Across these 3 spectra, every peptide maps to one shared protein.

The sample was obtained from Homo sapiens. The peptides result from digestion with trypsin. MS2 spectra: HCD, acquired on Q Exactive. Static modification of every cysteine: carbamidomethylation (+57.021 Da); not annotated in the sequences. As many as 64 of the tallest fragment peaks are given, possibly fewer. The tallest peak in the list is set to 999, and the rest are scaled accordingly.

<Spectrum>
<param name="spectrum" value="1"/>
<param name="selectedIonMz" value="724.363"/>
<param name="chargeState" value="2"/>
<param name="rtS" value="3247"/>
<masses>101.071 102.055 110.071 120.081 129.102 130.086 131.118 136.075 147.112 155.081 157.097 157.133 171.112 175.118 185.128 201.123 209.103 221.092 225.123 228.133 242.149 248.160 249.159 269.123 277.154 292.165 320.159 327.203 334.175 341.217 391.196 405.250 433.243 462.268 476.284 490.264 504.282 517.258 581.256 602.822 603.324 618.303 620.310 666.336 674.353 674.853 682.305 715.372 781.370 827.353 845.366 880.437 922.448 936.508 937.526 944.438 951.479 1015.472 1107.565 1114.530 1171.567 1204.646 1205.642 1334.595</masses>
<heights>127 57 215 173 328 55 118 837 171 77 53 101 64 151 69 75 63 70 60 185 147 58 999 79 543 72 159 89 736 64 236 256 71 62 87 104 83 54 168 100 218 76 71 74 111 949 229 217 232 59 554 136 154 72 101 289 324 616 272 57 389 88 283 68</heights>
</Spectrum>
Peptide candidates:
#1 IYGVAVYTGM[Oxidation]ETK 0.99
Peak labels:
imm E 102.055
y1-H2O 129.102
y1-NH3 130.086
imm Y 136.075
y1 147.112
int GV 157.097
int VA 171.112
int YG 221.092
int GVA 228.133
y2 248.160
a2 249.159
b2 277.154
int YGV 320.159
int GVAV 327.203
b3 334.175
int YGVA 391.196
a4 405.250
b4 433.243
a5 476.284
b5 504.282
y5-CH4SO 517.258
y5 581.256
y6-CH4SO 618.303
y6 682.305
y7-CH4SO 781.370
y7-H2O 827.353
y7 845.366
y8-CH4SO 880.437
y8 944.438
y9-CH4SO 951.479
y9 1015.472
y11-CH4SO 1107.565
y10 1114.530
y11 1171.567

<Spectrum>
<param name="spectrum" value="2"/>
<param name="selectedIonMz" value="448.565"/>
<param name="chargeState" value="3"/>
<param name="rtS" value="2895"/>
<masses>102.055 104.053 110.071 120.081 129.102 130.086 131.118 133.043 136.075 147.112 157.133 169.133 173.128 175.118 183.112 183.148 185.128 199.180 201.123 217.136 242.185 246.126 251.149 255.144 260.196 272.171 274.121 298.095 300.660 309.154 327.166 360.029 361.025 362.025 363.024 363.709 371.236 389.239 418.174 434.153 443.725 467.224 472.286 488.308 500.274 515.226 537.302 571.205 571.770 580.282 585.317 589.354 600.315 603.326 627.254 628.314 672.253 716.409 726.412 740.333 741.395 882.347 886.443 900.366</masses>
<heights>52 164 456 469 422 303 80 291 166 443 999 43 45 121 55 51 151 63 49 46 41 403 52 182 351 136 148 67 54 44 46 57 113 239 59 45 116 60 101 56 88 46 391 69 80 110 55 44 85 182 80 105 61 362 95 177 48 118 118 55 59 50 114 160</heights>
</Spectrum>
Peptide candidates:
#1 ALCLCHTVEIK 0.99
Peak labels:
imm E 102.055
imm H 110.071
y1-H2O 129.102
y1-NH3 130.086
imm C(cam) 133.043
y1 147.112
a2 157.133
int TV-CO 173.128
int TV-H2O 183.112
b2 185.128
int TV 201.123
y2-H2O 242.185
int LC-CO 246.126
y2 260.196
int LC 274.121
int CH 298.095
y6^2 363.709
y3 389.239
int CLC 434.153
y7^2 443.725
int HTVE 467.224
y4 488.308
y9-NH3^2 571.770
y9^2 580.282
y5 589.354
y10-NH3^2 628.314
y6 726.412
y7 886.443

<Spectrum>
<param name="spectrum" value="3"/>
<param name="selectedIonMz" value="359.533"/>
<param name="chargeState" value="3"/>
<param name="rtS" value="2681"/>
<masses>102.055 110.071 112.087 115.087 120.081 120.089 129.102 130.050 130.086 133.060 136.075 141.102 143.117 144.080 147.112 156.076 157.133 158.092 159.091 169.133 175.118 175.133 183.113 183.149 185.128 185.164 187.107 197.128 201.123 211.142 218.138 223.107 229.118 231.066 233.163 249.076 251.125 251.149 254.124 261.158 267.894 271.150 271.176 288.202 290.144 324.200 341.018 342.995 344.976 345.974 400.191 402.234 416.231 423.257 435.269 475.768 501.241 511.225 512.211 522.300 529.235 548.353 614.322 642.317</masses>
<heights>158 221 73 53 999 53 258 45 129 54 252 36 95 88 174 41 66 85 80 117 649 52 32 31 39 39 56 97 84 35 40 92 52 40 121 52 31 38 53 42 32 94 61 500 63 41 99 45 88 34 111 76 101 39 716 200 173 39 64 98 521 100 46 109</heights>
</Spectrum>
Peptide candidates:
#1 NREELFLR 0.99
Peak labels:
imm E 102.055
imm R-NH3 112.087
imm F 120.081
y1-NH3 158.092
y1 175.118
y3^2 218.138
int LF-CO 233.163
b2-NH3 254.124
int LF 261.158
b2 271.150
y2-NH3 271.176
y2 288.202
b3 400.191
y3 435.269
a4 501.241
b4-H2O 511.225
b4-NH3 512.211
b4 529.235
y4 548.353
a5 614.322
b5 642.317

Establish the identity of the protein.
Phospholipid-transporting ATPase IG (ATP11C, Q8NB49).

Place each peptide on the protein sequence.
IYGVAVYTGMETK (260-272), NREELFLR (460-467), ALCLCHTVEIK (468-478).

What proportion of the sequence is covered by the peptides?
Coverage = 32/1132 residues = 3%.